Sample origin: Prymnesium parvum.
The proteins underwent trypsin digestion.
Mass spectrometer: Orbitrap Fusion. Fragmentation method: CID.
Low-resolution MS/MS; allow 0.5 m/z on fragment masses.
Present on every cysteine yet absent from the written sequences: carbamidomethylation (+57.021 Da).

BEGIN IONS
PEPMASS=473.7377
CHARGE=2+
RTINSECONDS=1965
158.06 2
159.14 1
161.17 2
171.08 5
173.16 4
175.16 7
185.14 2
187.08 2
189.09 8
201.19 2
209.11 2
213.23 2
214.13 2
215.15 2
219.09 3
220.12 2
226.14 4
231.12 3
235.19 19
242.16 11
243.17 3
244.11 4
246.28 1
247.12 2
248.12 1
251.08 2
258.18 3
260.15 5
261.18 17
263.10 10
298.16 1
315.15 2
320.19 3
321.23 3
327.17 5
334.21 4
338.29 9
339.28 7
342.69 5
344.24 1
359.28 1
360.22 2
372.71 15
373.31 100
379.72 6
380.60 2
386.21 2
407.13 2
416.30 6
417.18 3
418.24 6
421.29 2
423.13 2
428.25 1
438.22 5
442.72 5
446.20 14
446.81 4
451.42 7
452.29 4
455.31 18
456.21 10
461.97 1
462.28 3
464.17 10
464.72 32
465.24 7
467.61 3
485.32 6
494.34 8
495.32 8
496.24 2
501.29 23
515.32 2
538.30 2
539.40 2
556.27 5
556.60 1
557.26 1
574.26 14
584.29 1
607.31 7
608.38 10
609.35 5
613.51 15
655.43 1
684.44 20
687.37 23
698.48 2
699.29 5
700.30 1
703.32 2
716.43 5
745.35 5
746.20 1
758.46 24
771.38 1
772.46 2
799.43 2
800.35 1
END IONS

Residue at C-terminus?
The residue is arginine (R).

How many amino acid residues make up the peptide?
8 amino acid residues.

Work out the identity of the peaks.
- 175.16: y1
- 373.31: y3
- 501.29: y4
- 687.37: y5
- 758.46: y6
- 189.09: b2
- 260.15: b3
- 446.20: b4
- 574.26: b5
- 258.18: y2-H2O
- 171.08: b2-H2O
- 242.16: b3-H2O
- 556.27: b5-H2O
- 161.17: a2
- 418.24: a4
- 464.72: precursor-H2O 2+

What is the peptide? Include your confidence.
TSAWQPTR (almost certain)

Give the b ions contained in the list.
b2, b3, b4 and b5.

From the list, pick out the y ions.
y1, y3, y4, y5 and y6.